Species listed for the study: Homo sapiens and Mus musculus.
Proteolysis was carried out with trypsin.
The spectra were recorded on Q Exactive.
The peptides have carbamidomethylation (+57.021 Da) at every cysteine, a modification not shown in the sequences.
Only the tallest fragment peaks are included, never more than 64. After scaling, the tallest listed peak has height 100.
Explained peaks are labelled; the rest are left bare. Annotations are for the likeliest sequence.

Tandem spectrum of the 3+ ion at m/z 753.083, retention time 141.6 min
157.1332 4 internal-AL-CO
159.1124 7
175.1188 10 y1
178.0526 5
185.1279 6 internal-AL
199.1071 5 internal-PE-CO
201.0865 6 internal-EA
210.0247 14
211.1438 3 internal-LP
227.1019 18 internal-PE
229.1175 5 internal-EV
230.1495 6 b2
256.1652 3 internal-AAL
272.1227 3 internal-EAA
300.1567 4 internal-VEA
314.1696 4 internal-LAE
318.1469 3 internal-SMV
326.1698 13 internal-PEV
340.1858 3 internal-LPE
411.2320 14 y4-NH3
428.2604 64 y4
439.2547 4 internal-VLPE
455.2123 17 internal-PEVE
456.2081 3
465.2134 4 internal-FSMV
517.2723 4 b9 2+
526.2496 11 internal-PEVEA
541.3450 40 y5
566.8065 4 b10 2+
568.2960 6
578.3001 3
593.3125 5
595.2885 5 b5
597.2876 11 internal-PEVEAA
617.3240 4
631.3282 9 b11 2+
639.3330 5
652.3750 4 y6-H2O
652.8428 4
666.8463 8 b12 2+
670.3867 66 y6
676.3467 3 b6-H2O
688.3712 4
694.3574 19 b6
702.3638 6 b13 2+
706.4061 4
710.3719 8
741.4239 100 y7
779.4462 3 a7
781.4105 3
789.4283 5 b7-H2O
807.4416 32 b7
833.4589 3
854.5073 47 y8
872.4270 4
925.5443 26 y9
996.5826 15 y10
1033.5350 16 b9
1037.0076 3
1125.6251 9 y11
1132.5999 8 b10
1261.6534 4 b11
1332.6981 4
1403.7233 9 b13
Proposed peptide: TKFSMVLPEVEAALAEIPGVR [high]
Mods: none
Calculated mass: 2256.2188 Da
Explained intensity: 88%
Cleavages seen: 14 of 20
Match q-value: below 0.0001
Residues the ladder does not order: T1-K2, F3-M5, P8-E9, P18-V20